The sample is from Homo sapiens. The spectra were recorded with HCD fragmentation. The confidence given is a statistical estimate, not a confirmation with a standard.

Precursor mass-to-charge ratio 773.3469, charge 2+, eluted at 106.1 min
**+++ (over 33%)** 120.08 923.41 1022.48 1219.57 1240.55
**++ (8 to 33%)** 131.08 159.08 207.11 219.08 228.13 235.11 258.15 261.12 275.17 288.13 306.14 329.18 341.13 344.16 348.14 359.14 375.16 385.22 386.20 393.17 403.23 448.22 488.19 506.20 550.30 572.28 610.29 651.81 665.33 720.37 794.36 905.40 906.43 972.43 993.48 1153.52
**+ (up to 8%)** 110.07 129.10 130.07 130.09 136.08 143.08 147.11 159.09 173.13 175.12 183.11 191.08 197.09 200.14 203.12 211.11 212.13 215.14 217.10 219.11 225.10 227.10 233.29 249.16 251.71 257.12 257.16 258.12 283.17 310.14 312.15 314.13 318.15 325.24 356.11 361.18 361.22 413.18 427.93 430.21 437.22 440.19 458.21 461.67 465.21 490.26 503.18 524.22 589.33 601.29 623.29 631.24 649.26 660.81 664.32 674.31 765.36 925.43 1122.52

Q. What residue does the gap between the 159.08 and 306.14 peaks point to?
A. Peak-to-peak difference 147.06; matches phenylalanine (F), residue mass 147.07.

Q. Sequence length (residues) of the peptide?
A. Residue count: 13.

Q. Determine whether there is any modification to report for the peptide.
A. The answer is no.

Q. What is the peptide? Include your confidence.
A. SAFSMVEEDFQQK (high)

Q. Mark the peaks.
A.
120.08	immonium F
129.10	y1-18
130.09	y1-17
131.08	a2
147.11	y1
159.08	b2
191.08	int(SM-28)
207.11	int(FS-28)
217.10	int(FS-18)
219.08	int(SM)
219.11	int(AF)
235.11	int(FS)
257.12	int(QQ)
257.16	y2-18
258.15	y2-17
275.17	y2
288.13	b3-18
306.14	b3
318.15	int(SMV)
375.16	b4-18
385.22	y3-18
386.20	y3-17
393.17	b4
403.23	y3
465.21	int(FSMV)
506.20	b5-18
524.22	b5
550.30	y4
623.29	b6
665.33	y5
794.36	y6
905.40	y7-18
923.41	y7
1022.48	y8
1153.52	y9
1240.55	y10

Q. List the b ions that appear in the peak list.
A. b2, b3, b4, b5 and b6.

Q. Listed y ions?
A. y1, y2, y3, y4, y5, y6, y7, y8, y9 and y10.